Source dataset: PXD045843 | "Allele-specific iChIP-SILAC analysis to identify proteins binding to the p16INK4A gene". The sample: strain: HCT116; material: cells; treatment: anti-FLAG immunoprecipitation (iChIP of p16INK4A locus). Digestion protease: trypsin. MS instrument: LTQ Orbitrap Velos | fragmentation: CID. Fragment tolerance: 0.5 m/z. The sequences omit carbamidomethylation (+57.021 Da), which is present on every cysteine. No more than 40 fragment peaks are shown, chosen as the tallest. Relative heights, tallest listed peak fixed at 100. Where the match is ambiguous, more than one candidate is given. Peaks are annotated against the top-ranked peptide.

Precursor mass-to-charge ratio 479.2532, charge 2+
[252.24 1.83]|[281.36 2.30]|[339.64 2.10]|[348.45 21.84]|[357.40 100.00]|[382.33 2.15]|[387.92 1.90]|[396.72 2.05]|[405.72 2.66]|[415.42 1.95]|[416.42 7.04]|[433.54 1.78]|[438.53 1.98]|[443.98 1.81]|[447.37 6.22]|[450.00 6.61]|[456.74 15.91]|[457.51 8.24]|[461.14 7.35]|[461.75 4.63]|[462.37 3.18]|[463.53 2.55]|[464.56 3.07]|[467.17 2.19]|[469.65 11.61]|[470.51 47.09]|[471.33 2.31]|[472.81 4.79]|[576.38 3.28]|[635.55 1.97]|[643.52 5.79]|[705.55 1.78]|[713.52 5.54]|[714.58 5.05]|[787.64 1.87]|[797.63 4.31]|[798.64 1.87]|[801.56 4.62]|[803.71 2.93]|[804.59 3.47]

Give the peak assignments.
281.36 y2 +QK[Label:13C(6)], 576.38 y5 +SAH, 713.52 y6 +H, 357.40 y6 2+, 382.33 b3 +FPH, 348.45 y6-H2O 2+, 470.51 prec-H2O 2+

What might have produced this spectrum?
FPHSAHQK[Label:13C(6)]
Match confidence: 90%